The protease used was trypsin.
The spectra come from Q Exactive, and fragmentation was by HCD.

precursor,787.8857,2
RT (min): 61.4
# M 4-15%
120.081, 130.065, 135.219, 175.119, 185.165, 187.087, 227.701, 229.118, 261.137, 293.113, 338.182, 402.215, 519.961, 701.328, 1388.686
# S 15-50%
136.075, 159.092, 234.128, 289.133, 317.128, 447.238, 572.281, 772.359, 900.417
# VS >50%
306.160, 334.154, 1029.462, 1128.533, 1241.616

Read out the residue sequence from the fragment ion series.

For the precursor at m/z 787.8857 in charge state 2+, the neutral mass is 1573.757 Da.

The y ladder begins at 19.018 (water plus a proton) and is read from the C-terminus:
y1 175.119: +156.101 = R
y2 338.182: +163.063 = Y
y4 572.281: +234.099 = maybe A + Y, or F + S, or H + P; order not shown
y5 701.328: +129.047 = E
y6 772.359: +71.031 = A
y7 900.417: +128.058 = Q
y8 1029.462: +129.045 = E
y9 1128.533: +99.071 = V
y10 1241.616: +113.083 = L/I
y11 1388.686: +147.070 = F
Taking the last y ion from MH+ leaves 186.08 = W

From the N-terminus, the b series, with one proton (1.007) as its origin:
b2 334.154: +333.147 = maybe F + W; order not shown
b3 447.238: +113.084 = L/I

Reading, N- to C-terminus: WFLVEQAE(234.099 Da)YR (unresolved stretches are given as masses). I and L are not distinguished.

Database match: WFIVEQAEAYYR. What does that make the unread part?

234.099 Da is AY, whose residues add up to 234.100.
Peptide mass: 1573.757 Da (calculated).

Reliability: 99%
Labelled peaks: y1 (175.119) | y2 (338.182) | y4 (572.281) | y5 (701.328) | y6 (772.359) | y7 (900.417) | y8 (1029.462) | y9 (1128.533) | y10 (1241.616) | y11 (1388.686) | b2 (334.154) | b3 (447.238) | a2 (306.160) | int. VE (229.118) | imm(F) (120.081) | imm(Y) (136.075) | imm(W) (159.092)